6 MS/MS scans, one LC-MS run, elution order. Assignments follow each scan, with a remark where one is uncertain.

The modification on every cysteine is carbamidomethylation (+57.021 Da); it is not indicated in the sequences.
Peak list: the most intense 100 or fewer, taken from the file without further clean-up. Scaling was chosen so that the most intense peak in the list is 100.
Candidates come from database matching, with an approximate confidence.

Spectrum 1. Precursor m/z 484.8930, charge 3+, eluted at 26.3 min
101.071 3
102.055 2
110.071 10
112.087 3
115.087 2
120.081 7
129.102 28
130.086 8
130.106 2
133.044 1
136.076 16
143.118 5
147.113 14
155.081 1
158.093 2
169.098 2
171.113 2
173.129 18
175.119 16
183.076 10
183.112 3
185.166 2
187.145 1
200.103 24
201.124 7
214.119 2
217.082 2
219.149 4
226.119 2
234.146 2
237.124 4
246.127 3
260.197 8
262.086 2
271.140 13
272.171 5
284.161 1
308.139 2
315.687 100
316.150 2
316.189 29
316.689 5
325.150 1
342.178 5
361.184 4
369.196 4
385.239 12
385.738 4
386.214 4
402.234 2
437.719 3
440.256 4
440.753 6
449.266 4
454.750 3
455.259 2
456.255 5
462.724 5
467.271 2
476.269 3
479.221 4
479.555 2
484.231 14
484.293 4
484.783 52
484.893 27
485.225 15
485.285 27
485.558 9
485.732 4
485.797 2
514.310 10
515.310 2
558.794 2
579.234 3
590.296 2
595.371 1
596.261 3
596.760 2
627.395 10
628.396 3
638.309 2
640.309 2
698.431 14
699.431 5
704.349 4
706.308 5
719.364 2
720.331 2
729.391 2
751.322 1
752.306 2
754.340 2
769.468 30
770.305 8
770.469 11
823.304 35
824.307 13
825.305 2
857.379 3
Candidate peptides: {"CFRDEDLRADR": "fair, 70%"}
Ion assignments: 175.119 y1; 361.184 y3; 315.687 y5 2+; 437.719 y7 2+; 579.234 b4; 823.304 b6; 158.093 y1-NH3; 638.309 y10-NH3 2+; 133.044 a1; 479.221 precursor-NH3 3+; 484.893 precursor 3+; 456.255 int DLRA; 102.055 immonium E; 112.087 immonium R-NH3; 120.081 immonium F; 316.189 y5 2+ M+1; 316.689 y5 2+ M+2; 479.555 precursor-NH3 3+ M+1; 485.225 precursor 3+ M+1; 485.558 precursor 3+ M+2; 824.307 b6 M+1; 825.305 b6 M+2

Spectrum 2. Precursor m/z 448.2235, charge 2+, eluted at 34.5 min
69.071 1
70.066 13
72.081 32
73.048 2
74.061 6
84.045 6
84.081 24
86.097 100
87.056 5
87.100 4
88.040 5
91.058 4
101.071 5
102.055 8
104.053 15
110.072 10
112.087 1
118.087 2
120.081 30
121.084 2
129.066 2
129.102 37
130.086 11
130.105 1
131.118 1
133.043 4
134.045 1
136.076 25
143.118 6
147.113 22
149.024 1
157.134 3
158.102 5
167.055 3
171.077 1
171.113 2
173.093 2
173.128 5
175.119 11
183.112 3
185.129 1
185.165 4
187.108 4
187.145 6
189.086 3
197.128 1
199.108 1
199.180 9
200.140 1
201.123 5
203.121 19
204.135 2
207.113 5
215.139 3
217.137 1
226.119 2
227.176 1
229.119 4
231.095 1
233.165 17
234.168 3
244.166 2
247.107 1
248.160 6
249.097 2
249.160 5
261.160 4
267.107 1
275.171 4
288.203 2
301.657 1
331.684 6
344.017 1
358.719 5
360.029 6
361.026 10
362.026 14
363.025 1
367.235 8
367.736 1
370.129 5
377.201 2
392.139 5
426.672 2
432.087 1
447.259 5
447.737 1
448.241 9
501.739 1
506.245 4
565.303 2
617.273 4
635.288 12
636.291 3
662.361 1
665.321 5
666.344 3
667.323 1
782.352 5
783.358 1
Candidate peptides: no confident match

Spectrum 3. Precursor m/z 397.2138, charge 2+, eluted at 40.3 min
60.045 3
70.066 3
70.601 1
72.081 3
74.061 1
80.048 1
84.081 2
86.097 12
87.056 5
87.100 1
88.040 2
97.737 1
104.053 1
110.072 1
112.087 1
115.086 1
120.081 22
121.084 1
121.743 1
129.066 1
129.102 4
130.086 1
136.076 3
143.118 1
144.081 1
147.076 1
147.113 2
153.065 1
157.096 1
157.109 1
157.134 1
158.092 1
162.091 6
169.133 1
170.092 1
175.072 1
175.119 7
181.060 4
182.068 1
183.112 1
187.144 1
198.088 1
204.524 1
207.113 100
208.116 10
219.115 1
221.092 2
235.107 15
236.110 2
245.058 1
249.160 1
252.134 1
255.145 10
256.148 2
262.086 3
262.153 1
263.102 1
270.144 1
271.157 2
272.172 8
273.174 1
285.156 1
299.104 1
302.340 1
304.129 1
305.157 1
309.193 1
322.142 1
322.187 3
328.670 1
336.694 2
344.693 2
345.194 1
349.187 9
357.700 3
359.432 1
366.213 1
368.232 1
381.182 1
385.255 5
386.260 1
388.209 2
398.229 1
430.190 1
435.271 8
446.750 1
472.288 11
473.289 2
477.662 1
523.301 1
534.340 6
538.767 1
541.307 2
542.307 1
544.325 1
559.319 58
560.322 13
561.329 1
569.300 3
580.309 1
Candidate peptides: unassigned

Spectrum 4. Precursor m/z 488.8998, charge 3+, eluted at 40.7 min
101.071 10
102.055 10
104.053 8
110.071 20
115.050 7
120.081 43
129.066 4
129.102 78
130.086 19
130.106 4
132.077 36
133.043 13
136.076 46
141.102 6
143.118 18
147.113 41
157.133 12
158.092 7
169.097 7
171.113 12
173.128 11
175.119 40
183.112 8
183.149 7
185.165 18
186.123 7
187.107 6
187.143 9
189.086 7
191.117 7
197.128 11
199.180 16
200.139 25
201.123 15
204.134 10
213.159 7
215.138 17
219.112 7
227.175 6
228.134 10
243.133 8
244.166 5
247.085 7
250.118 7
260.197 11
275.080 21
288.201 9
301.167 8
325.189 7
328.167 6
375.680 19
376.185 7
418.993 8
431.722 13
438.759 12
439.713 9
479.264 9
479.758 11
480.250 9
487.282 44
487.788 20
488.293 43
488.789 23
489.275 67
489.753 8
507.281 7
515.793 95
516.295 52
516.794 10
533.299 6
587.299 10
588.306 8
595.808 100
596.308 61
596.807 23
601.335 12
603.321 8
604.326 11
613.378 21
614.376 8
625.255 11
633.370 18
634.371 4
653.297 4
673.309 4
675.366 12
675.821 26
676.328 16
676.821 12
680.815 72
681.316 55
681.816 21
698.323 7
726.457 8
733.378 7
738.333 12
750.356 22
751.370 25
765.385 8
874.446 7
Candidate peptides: {"NCCGPSRPFTLR": "firm, 98%"}
Mods: only the fixed ones | Molecular formula: C60H97N21O18S2 | Cleavages seen: 8 of 11 | Organism: Homo sapiens | Order taken from the database: S6-R7, P8-T10
Ion assignments: 175.119 y1; 288.201 y2; 633.370 y5; 438.759 y7 2+; 487.282 y8 2+; 515.793 y9 2+; 595.808 y10 2+; 675.821 y11 2+; 275.080 b2; 158.092 y1-NH3; 186.123 y3-H2O 2+; 507.281 y9-NH3 2+; 587.299 y10-NH3 2+; 247.085 a2; 120.081 immonium F; 133.043 immonium C(cam); 487.788 y8 2+ M+1; 516.295 y9 2+ M+1; 516.794 y9 2+ M+2; 596.308 y10 2+ M+1; 596.807 y10 2+ M+2; 634.371 y5 M+1; 676.328 y11 2+ M+1

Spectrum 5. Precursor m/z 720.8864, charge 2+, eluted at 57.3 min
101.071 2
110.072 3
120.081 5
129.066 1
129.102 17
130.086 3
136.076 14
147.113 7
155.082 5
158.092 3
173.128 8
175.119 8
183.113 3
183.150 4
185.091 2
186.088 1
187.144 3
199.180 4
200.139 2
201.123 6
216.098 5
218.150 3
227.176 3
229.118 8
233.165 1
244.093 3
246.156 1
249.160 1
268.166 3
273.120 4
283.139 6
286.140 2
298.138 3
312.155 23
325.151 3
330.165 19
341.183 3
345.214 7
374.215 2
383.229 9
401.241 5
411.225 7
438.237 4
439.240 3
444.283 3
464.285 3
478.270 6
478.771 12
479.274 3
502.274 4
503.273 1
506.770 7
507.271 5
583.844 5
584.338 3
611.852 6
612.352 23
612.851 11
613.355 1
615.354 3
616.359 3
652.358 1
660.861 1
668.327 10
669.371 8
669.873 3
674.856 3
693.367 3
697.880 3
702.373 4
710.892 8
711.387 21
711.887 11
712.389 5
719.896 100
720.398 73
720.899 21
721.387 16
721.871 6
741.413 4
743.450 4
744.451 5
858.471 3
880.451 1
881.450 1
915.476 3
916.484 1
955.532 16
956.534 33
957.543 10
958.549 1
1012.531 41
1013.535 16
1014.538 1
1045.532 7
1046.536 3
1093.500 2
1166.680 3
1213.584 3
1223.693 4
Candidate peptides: {"LDTVPSSPAEVPTK": "good, 95%"}
Mods: none | Molecular formula: C63H105N15O23 | Cleavages seen: 8 of 13 | Order taken from the database: L1-D2, P8-E10, P12-T13
Ion assignments: 147.113 y1; 345.214 y3; 444.283 y4; 741.413 y7; 915.476 y9; 1012.531 y10; 506.770 y10 2+; 229.118 b2; 330.165 b3; 129.102 y1-H2O; 130.086 y1-NH3; 312.155 b3-H2O; 411.225 b4-H2O; 201.123 a2; 298.138 int PAE; 507.271 y10 2+ M+1; 916.484 y9 M+1; 1013.535 y10 M+1; 1014.538 y10 M+2

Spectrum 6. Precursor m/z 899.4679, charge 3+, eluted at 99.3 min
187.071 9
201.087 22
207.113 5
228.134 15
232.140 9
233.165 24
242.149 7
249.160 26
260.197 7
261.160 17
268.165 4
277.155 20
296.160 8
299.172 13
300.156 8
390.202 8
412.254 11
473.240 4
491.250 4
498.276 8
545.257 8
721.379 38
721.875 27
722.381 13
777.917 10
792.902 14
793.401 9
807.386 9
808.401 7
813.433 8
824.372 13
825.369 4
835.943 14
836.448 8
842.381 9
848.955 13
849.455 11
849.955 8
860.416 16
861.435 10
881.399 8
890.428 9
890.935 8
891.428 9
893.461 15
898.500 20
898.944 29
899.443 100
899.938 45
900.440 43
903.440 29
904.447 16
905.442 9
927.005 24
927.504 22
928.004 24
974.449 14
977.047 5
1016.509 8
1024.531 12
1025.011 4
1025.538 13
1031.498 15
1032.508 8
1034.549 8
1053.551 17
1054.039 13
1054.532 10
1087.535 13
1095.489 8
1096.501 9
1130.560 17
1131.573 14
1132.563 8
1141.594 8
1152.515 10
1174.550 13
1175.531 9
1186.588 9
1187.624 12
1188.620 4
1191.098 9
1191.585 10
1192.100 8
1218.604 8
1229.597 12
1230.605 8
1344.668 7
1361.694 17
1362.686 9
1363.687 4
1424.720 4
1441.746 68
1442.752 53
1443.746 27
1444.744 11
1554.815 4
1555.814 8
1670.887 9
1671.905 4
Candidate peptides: no reliable match

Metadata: Digested with trypsin.